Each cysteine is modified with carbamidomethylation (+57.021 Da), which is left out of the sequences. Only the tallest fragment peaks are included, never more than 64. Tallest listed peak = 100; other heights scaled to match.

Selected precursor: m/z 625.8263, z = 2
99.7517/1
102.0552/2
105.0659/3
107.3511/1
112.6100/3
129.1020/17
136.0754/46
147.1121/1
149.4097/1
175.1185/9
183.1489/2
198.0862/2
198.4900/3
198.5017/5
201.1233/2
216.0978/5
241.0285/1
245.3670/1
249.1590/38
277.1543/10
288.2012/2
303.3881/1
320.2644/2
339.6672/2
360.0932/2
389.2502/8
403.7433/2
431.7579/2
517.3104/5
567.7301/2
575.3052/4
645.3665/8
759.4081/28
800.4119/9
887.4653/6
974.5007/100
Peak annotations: y1 at 175.1185 | y2 at 288.2012 | y3 at 389.2502 | y4 at 517.3104 | y5 at 645.3665 | y6 at 759.4081 | y7 at 887.4653 | y8 at 974.5007 | b2 at 277.1543 | a2 at 249.1590 | internal SQ-H2O at 198.0862 | internal LS at 201.1233 | internal SQ at 216.0978 | immonium Y at 136.0754
Top hit: YLSQNQQTIR
Match confidence: 99%
Chemical formula: C53H87N17O18
Error: -2.8 ppm
Backbone bonds with an ion: 8 of 9
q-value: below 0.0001
Taxon: Schistosoma mansoni

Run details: Source organism: Schistosoma mansoni. Conditions of this sample: material: esophageal fragment of adult worm; time: adult, 45 days after mouse infection. Enzyme: trypsin. The spectra were recorded on Q Exactive HF.